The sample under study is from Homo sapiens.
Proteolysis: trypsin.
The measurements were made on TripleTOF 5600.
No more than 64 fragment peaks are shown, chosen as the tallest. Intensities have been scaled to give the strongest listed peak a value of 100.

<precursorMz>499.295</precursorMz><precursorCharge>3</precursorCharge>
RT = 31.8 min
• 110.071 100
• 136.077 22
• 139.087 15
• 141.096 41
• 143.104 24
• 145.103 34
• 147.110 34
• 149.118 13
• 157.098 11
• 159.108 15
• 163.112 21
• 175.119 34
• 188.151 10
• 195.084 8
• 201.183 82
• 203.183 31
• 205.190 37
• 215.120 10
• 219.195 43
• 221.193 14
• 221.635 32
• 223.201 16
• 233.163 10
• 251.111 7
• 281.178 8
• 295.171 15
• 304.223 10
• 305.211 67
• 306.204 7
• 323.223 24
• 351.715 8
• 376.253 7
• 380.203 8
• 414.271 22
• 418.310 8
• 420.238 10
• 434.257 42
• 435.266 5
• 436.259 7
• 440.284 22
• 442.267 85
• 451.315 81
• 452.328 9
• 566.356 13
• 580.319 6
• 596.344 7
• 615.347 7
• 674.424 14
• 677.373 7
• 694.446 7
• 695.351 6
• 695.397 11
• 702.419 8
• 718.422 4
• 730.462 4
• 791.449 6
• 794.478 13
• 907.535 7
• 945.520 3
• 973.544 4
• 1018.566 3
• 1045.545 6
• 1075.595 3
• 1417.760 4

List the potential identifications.
(+304.21)-HFLVEDK(+304.21) (confident)

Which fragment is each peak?
110.071 imm(H), 221.635 b1 2+, 295.171 b2 2+, 305.211 whole tag, 351.715 b3 2+, 414.271 a1, 442.267 b1, 451.315 y1, 674.424 a3, 677.373 y3-H2O, 702.419 b3, 907.535 y5, 1045.545 b6

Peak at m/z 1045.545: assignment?
The ion b6 accounts for m/z 1045.545: the first 6 residues (HFLVED), charge 1+.

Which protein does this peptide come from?
Protein transport protein Sec24C (SEC24C, P53992), residues 1064 to 1070.

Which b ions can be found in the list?
b1, b2, b3 and b6.